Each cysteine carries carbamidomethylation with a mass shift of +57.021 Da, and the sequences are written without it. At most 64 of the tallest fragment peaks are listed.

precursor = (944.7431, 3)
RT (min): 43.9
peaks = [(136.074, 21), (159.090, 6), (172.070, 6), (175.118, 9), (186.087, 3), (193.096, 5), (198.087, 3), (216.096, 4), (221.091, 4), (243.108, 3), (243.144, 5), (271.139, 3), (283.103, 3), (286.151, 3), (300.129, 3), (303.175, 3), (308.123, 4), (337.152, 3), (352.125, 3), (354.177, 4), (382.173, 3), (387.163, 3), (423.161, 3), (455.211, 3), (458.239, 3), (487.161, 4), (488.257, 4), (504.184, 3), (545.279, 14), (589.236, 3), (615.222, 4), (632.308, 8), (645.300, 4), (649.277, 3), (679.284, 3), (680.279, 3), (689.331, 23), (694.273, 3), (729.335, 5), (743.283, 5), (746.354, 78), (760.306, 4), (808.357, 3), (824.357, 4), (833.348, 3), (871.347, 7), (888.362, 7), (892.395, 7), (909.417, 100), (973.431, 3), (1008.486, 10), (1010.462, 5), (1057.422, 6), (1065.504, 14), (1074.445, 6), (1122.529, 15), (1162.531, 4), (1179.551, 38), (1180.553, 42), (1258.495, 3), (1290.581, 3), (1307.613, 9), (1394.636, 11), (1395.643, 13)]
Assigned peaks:
175.12	y1
303.18	y2
488.26	y4
545.28	y5
632.31	y6
689.33	y7
746.35	y8
909.42	y9
455.21	y9^2
1008.49	y10
1065.50	y11
1122.53	y12
1179.55	y13
1307.61	y14
1394.64	y15
172.07	b2
243.11	b3
300.13	b4
504.18	b6
760.31	b8
888.36	b9
1074.45	b10
286.15	y2-NH3
729.34	y8-NH3
892.40	y9-NH3
1162.53	y13-NH3
1290.58	y14-NH3
645.30	y14-H2O^2
283.10	b4-NH3
487.16	b6-NH3
615.22	b7-NH3
743.28	b8-NH3
871.35	b9-NH3
1057.42	b10-NH3
1258.50	b13-NH3
186.09	int(NA)
193.10	int(GY-CO)
198.09	int(SQ-H2O)
216.10	int(SQ)
221.09	int(GY)
271.14	int(GGGV)
308.12	int(SGY)
136.07	imm. Y
159.09	imm. W
1180.55	y13 isotope
1395.64	y15 isotope
First choice: GNAGGM(+15.99)QQQWGSGYSQGGGVYGGSGGQQR (firm, 99%)
Mods: oxidation on M6
Error: +0.3 ppm
Intensity explained: 90%
Cleavages seen: 21 of 28
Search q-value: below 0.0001
Protein match: RNA recognition motif-containing protein (TGME49_321500, S8FBK6)
Observed mass: 2831.207 Da
Stretches of unproven order: G1-N2, G5-M6, G11-Y14, G26-Q27

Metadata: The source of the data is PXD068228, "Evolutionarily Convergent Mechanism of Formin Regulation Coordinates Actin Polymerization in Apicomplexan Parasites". Sample organism: Toxoplasma gondii ME49. The study asks how formin 1 (FRM1) in Toxoplasma gondii is positioned at the parasite apex and regulated during the switch from intracellular replication to motility. Proteins bound to beads, likely co-purifying with FRM1, were identified by mass spectrometry; this revealed a complex with a protein methyltransferase. The peptides result from digestion with trypsin. Mass spectrometer used: Orbitrap Eclipse.